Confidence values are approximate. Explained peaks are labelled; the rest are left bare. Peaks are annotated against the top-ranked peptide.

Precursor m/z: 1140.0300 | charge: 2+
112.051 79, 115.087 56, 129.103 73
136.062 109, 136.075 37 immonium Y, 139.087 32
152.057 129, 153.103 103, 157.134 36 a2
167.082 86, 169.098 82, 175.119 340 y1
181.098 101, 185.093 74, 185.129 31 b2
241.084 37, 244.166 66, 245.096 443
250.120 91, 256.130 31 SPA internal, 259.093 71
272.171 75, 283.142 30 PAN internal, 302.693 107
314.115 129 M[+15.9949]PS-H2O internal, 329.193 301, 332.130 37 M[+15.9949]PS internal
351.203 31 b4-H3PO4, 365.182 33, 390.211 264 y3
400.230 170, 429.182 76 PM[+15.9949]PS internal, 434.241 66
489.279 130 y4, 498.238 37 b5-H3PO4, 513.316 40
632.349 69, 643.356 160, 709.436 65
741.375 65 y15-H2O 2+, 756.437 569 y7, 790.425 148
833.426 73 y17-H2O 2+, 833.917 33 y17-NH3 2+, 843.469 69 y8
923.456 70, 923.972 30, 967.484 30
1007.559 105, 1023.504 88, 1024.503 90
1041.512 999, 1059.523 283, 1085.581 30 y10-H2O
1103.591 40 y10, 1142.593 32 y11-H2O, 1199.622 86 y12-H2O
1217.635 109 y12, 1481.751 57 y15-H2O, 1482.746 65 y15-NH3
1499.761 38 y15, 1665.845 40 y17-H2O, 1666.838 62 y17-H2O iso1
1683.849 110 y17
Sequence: AIS[+79.9663]PM[+15.9949]PSPANGGPYSPGLVSQR, medium, 70% or AISPM[+15.9949]PS[+79.9663]PANGGPYSPGLVSQR, very low, 25%
From protein: Glucan synthesis regulatory protein (cot-2, P38678); Residues: 76-97; Organism: Neurospora crassa

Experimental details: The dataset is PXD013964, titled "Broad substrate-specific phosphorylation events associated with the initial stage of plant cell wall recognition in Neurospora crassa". In terms of species, the sample is from Neurospora crassa. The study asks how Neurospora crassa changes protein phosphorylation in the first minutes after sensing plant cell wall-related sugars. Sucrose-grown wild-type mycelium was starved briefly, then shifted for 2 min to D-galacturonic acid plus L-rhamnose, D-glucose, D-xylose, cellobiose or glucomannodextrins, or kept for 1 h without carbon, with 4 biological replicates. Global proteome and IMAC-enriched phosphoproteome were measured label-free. Sample details: strain: FGSC 2489; genotype: wild type; medium: Vogel's salts, pre-grown on 2% sucrose; treatment: cellobiose; dose: 0.5%; time: 2 minute; extract: IMAC phosphopeptide enrichment. The proteins were cleaved with trypsin. Measured on Q Exactive.